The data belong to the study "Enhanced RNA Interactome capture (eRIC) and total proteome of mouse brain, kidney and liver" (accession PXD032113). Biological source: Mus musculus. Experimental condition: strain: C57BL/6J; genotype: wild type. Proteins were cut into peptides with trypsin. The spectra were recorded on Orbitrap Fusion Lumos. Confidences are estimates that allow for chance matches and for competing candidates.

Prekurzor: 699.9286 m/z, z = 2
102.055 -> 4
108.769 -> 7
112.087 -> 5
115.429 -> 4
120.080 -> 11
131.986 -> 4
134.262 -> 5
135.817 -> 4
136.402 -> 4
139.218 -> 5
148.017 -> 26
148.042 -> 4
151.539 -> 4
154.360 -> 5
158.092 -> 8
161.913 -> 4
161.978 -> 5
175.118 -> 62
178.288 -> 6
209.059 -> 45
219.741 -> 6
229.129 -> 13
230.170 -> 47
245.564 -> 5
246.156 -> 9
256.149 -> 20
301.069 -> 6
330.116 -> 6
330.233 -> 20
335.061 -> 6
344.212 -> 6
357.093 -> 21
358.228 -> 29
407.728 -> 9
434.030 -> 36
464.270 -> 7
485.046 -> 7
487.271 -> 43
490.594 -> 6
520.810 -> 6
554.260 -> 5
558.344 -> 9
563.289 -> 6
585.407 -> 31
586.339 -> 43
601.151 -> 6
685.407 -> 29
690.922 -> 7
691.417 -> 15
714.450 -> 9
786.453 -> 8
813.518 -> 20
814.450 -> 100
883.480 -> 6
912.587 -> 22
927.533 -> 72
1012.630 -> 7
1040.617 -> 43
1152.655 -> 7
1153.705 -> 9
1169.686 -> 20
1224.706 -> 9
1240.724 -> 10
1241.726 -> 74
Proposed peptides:
* (tmt)-QEVVELLLAR [confident, 99%]
Theoretical neutral mass: 1397.8445 Da; Intensity explained: 60%; Bonds covered: 9 of 9; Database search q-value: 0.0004; Protein's organism: Mus musculus; Order not shown by the fragments: none
Explained peaks:
175.118: y1
246.156: y2
585.407: y5
714.450: y6
813.518: y7
912.587: y8
358.228: b1
487.271: b2
586.339: b3
685.407: b4
814.450: b5
927.533: b6
1040.617: b7
1153.705: b8
158.092: y1-17
229.129: y2-17
330.233: a1
558.344: a3
786.453: a5
690.922: prec-18^2+
691.417: prec-17^2+
102.055: immonium E
112.087: immonium R-17
230.170: whole tag